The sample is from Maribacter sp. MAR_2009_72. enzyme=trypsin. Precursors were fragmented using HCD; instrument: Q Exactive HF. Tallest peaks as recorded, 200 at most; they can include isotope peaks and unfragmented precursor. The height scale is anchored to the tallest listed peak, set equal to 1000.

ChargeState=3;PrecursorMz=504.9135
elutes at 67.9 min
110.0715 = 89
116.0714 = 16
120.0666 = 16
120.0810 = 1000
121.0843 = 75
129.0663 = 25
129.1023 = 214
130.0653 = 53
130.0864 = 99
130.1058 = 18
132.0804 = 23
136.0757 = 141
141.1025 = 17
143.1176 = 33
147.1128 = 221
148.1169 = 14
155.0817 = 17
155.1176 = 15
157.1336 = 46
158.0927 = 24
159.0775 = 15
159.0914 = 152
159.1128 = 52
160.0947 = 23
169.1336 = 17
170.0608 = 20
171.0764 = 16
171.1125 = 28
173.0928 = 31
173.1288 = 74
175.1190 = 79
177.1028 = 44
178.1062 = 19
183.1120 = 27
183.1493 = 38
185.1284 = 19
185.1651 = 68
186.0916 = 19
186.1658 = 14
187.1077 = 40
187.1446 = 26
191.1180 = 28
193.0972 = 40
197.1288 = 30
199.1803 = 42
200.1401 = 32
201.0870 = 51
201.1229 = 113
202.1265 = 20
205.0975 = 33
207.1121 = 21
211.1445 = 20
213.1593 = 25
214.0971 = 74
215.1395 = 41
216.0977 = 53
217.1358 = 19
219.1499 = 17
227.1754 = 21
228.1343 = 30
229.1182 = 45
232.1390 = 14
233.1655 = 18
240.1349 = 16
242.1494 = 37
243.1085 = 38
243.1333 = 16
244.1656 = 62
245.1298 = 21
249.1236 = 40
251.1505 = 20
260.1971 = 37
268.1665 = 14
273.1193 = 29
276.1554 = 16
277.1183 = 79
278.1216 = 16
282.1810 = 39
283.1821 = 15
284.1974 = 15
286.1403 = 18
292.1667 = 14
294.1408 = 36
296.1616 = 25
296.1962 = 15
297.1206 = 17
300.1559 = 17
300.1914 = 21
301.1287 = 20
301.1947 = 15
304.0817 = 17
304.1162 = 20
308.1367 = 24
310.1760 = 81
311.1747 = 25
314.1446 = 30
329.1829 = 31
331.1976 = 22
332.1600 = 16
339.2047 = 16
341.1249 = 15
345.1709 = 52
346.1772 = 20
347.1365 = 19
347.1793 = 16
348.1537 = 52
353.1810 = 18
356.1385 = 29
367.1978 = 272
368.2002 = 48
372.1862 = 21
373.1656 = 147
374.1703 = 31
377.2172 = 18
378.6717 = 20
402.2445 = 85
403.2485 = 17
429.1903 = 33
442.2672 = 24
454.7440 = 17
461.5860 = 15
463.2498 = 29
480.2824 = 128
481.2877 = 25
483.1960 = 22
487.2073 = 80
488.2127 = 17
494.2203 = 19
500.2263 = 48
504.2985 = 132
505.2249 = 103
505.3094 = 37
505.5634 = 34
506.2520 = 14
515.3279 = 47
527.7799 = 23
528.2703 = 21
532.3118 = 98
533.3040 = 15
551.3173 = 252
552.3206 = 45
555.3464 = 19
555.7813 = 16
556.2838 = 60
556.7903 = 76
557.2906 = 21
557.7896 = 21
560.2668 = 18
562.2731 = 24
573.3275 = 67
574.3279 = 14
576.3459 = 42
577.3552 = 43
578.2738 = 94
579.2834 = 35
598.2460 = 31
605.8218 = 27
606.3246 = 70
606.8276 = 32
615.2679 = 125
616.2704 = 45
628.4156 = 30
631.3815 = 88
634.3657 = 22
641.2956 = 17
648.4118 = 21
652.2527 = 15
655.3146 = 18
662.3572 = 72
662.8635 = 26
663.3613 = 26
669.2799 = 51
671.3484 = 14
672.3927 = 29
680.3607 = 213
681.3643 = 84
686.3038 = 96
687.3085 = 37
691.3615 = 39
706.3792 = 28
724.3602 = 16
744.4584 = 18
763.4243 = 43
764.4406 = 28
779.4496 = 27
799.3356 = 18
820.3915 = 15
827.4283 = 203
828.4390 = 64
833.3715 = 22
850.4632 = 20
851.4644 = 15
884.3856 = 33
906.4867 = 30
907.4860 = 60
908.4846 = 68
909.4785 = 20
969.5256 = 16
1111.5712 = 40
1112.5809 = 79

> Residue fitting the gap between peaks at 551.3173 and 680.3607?
The interval measures 129.0434 and matches glutamate (E), residue mass 129.0426.

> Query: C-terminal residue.
K, lysine.

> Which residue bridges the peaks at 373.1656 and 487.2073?
Subtraction gives 114.0417, which matches the residue mass of asparagine (N) (114.0429).

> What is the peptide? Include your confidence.
WWNQAFEAIGYK
P(correct): 99%
Close rivals: none found

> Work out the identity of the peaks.
120.0810 imm. F, 367.1978 y3, 551.3173 y5, 147.1128 y1, 129.1023 y1-H2O, 680.3607 y6, 827.4283 y7, 159.0914 imm. W, 373.1656 b2, 136.0757 imm. Y, 480.2824 y4, 615.2679 b4, 130.0864 y1-NH3, 686.3038 b5, 681.3643 y6 isotope, 310.1760 y2, 487.2073 b3, 277.1183 int. FE, 121.0843 imm. F isotope, 828.4390 y7 isotope, 348.1537 int. AFE, 345.1709 a2, 669.2799 b5-NH3, 201.0870 int. EA, 500.2263 int. WNQA, 368.2002 y3 isotope, 157.1336 int. AI-CO, 552.3206 y5 isotope, 616.2704 b4 isotope, 249.1236 int. FE-CO, 243.1085 int. NQ, 687.3085 b5 isotope, 242.1494 int. AIG, 143.1176 int. IG-CO, 429.1903 int. WNQ, 173.0928 int. EA-CO, 598.2460 b4-NH3, 374.1703 b2 isotope, 314.1446 int. NQA, 463.2498 y4-NH3, 171.1125 int. IG, 481.2877 y4 isotope, 562.2731 y10-NH3++, 160.0947 imm. W isotope, 833.3715 b6, 346.1772 a2 isotope, 301.1287 int. WN, 185.1284 int. AI, 655.3146 y11-NH3++, 130.1058 y1-H2O isotope, 488.2127 b3 isotope, 278.1216 int. FE isotope, 148.1169 y1 isotope, 292.1667 y2-H2O

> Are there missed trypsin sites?
No missed cleavages.

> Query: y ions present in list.
y1, y2, y3, y4, y5, y6 and y7.